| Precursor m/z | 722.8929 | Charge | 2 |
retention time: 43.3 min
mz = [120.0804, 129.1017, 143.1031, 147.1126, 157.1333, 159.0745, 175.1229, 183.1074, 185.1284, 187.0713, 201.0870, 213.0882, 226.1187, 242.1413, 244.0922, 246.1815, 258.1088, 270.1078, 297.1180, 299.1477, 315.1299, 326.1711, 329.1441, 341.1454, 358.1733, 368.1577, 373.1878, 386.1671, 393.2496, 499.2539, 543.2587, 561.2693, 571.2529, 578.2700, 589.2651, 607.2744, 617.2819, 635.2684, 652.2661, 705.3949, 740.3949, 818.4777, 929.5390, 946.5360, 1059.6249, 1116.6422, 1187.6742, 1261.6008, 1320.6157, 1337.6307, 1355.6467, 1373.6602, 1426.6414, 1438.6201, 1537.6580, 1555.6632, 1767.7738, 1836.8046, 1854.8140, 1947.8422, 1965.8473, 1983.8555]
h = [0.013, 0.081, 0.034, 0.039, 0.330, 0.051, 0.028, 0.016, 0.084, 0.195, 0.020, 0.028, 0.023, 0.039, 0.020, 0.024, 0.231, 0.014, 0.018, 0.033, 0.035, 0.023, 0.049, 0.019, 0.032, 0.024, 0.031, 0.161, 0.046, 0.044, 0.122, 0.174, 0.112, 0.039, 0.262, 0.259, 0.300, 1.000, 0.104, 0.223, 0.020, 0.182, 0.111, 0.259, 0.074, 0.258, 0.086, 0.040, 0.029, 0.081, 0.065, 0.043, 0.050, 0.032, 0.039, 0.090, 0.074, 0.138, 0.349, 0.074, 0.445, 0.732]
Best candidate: DAAAGIQLSPQFVK [99%]
Theoretical neutral mass: 1443.7722 Da | Precursor error: -0.6 ppm | Intensity explained: 28% | Bond coverage: 10 of 13 | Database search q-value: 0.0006 | Precursor neutral mass: 1443.771 Da | Termini: one end was not made by the enzyme | Residues whose order the peaks leave open: D1-A2, S9-Q11
Fragment matches: 120.0804 (immonium F), 129.1017 (y(1)-H2O), 147.1126 (y(1)), 159.0745 (a(2)), 187.0713 (b(2)), 246.1815 (y(2)), 258.1088 (b(3)), 329.1441 (b(4)), 358.1733 (a(5)), 368.1577 (b(5)-H2O), 373.1878 (int(PQF)), 386.1671 (b(5)), 393.2496 (y(3)), 499.2539 (b(6)), 705.3949 (y(6)), 740.3949 (b(8)), 818.4777 (y(7)), 946.5360 (y(8)), 1059.6249 (y(9)), 1116.6422 (y(10)), 1187.6742 (y(11))

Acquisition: Proteins were subjected to digestion with trypsin.